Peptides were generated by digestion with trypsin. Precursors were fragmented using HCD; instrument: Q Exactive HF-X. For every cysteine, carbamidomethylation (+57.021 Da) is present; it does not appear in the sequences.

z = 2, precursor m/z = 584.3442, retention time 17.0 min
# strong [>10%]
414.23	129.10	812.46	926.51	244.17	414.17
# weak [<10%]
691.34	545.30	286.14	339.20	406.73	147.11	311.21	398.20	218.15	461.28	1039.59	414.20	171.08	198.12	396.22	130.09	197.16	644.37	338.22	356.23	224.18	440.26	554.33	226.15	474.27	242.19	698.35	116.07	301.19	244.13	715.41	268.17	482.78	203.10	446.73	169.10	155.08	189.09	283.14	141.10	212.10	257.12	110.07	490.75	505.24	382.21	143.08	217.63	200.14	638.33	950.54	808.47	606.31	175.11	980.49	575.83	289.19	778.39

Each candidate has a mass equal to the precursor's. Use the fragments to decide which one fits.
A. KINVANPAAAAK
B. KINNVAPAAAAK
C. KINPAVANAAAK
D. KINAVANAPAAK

C: KINPAVANAAAK.

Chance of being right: 99%
Identified fragments:
129.10,y1-H2O+
130.09,y1-NH3+
147.11,y1+
200.14,y2-H2O+
218.15,y2+
224.18,b2-H2O+
242.19,b2+
257.12,internal ANA
268.17,internal PAV
283.14,internal NPA
289.19,y3+
338.22,b3-H2O+
339.20,b3-NH3+
356.23,b3+
382.21,internal NPAV
396.22,b8-NH3++
406.73,y9++
440.26,b9++
474.27,y5+
545.30,y6+
575.83,parent-NH3++
644.37,y7+
715.41,y8+
808.47,b8+
812.46,y9+
926.51,y10+
950.54,b10+
1039.59,y11+